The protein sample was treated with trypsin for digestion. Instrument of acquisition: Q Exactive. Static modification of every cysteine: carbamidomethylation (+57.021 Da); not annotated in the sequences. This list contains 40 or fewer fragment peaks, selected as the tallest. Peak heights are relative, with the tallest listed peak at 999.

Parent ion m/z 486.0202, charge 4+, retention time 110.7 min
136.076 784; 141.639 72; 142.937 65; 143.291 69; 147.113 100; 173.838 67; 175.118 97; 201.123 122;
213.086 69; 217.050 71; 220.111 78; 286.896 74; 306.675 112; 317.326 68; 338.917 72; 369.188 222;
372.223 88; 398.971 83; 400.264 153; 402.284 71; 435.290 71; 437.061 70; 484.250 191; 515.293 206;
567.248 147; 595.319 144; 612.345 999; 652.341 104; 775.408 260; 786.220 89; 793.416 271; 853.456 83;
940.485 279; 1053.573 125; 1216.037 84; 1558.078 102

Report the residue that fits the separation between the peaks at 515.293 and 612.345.
A gap of 97.052 fits proline (P), residue mass 97.053.

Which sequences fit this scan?
#1 ISDLNHLLFLYPDRPK (very strong, 99%)

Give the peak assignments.
136.076 is immonium Y | 147.113 is y1 | 201.123 is b2 | 213.086 is PD internal | 306.675 is y5 2+ | 369.188 is PDR internal | 400.264 is y3 | 515.293 is y4 | 595.319 is y5-NH3 | 612.345 is y5 | 775.408 is y6 | 793.416 is b7 | 1053.573 is b9

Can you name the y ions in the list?
y1, y3, y4, y5 and y6.

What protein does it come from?
Signal transducer and activator of transcription (LOC115571114, A0A671V3S9), residues 667 to 682 (not unique: other genes encoding it, 1).

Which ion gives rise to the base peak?
What appears at m/z 612.345 is y5, namely the last 5 residues (PDRPK), charge 1+.

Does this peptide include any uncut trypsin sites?
None present.